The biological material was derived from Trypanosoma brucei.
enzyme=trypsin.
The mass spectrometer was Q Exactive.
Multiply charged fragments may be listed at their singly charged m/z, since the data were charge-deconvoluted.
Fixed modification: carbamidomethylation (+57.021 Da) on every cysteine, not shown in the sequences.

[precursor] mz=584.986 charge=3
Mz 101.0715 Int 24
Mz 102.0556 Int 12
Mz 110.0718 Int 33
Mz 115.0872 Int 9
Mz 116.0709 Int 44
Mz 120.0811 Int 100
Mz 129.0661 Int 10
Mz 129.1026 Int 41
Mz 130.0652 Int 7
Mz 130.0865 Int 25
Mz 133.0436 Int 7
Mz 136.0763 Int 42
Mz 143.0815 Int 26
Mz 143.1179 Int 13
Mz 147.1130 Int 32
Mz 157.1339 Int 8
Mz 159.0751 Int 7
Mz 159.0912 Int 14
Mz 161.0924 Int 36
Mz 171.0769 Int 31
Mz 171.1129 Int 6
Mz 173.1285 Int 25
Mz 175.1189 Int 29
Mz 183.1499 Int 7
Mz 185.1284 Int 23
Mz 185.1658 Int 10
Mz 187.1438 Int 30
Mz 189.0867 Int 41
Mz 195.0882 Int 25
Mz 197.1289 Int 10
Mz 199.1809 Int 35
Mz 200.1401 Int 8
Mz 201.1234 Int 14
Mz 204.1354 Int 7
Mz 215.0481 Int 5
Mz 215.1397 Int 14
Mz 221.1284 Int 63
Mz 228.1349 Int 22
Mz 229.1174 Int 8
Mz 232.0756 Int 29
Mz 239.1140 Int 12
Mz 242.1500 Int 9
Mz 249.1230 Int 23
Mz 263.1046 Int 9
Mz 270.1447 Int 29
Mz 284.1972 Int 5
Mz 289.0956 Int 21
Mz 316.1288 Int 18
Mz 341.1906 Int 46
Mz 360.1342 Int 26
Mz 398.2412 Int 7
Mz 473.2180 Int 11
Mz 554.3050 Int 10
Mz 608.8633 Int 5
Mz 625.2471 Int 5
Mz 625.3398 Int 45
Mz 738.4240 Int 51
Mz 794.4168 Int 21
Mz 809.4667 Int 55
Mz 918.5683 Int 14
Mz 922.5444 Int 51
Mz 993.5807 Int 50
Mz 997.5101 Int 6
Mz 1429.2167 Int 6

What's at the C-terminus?
Lysine, written K.

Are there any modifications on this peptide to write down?
None to report.

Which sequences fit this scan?
- STVACQLALALANVHGK - 99%

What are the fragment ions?
101.07 -> immonium Q, 110.07 -> immonium H, 129.10 -> y(1)-18, 130.09 -> y(1)-17, 133.04 -> immonium C(cam), 147.11 -> y(1), 161.09 -> a(2), 171.08 -> b(2)-18, 189.09 -> b(2), 204.14 -> y(2), 270.14 -> b(3)-18, 341.19 -> y(3), 360.13 -> int ACQ, 398.24 -> int LANV, 473.22 -> int ACQL, 554.31 -> y(5), 625.34 -> y(6), 738.42 -> y(7), 809.47 -> y(8), 922.54 -> y(9), 993.58 -> y(10), 997.51 -> b(10)-18

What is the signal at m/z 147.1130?
That peak, m/z 147.1130, is y(1): the last residue (K), charge 1+.

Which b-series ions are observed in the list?
b2.

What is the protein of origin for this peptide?
Cytosolic Fe-S cluster assembly factor NUBP2 homolog (Tb07.27M11.840, Q57WQ0), residues 24 to 40.